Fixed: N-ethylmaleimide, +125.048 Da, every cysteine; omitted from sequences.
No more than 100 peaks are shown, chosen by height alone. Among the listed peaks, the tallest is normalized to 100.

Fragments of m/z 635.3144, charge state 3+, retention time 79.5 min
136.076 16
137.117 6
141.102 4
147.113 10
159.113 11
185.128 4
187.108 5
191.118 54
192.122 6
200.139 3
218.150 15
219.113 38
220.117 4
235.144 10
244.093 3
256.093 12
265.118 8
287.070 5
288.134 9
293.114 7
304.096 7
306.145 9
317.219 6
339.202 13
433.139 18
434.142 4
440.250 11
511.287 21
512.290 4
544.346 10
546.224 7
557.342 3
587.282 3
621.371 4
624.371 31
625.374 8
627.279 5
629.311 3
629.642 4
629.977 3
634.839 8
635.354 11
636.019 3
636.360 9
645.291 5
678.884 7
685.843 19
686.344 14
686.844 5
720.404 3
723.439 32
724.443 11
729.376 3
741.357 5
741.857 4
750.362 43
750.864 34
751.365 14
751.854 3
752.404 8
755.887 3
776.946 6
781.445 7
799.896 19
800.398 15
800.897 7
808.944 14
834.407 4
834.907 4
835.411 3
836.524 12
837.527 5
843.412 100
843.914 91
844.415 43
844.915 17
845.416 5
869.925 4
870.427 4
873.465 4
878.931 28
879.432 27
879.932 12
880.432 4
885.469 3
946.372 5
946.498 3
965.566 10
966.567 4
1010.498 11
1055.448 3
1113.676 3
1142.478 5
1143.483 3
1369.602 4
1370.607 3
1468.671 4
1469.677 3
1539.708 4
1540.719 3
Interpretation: FASVETCRPEDVQVAK
Confidence: high
PTMs: only the fixed ones
Chemical formula: C82H130N22O28S
Calculated mass: 1902.9146 Da
Precursor mass error: +3.6 ppm
Matched intensity: 62%
Cleavages seen: 10 of 15
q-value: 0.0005
Ions assigned:
y1	147.113
y3^2	159.113
int. SV	187.108
a2	191.118
a2 iso1	192.122
y2-H2O	200.139
y2	218.150
b2	219.113
b2 iso1	220.117
b3-H2O	288.134
b3	306.145
y3	317.219
y5	544.346
precursor-H2O^3	629.311
precursor-NH3^3	629.642
precursor-NH3^3 iso1	629.977
y11^2	685.843
y11^2 iso1	686.344
y11^2 iso2	686.844
y12-H2O^2	741.357
y12-H2O^2 iso1	741.857
y12^2	750.362
y12^2 iso1	750.864
y12^2 iso2	751.365
y13^2	799.896
y13^2 iso1	800.398
y13^2 iso2	800.897
y14-H2O^2	834.407
y14-NH3^2	834.907
y14-NH3^2 iso1	835.411
y14^2	843.412
y14^2 iso1	843.914
y14^2 iso2	844.415
y14^2 iso3	844.915
y15-H2O^2	869.925
y15-H2O^2 iso1	870.427
y15^2	878.931
y15^2 iso1	879.432
y15^2 iso2	879.932
y15^2 iso3	880.432
y8	885.469

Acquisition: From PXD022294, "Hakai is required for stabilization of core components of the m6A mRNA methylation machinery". The specimen is from Drosophila melanogaster. Sample conditions: strain: S2R+; material: cells; silac mix: Hakai knockdown (heavy) vs lacZ control knockdown (light), forward. enzyme=trypsin. Fragment spectra were generated by HCD and measured on Q Exactive Plus.